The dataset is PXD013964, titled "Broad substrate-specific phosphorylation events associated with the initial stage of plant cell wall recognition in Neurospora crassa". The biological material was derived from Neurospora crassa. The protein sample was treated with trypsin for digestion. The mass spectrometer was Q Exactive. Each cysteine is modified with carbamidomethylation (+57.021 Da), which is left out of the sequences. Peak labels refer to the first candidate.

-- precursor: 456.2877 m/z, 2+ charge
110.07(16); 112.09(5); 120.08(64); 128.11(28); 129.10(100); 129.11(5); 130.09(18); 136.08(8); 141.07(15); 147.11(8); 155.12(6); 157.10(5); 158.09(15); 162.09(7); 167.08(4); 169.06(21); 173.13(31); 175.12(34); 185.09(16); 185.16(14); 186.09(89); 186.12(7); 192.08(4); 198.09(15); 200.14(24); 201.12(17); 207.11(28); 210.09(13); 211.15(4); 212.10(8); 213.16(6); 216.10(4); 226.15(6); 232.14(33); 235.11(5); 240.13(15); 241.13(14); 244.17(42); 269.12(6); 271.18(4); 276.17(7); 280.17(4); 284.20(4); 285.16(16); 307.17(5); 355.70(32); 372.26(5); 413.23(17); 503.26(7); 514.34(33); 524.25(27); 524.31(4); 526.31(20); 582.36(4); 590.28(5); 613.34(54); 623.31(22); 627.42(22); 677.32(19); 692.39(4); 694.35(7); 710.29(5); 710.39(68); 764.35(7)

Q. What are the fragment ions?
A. 147.11 y1 +K; 244.17 y2 +P; 372.26 y3 +K; 514.34 y5 +AA; 627.42 y6 +L; 186.09 b2 +AN; 285.16 b3 +V; 129.10 y1-H2O; 130.09 y1-NH3; 226.15 y2-H2O; 169.06 b2-NH3; 158.09 a2; 271.18 internal AAK; 284.20 internal VLA

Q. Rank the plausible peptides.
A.
1. ANVLAAKPK - very strong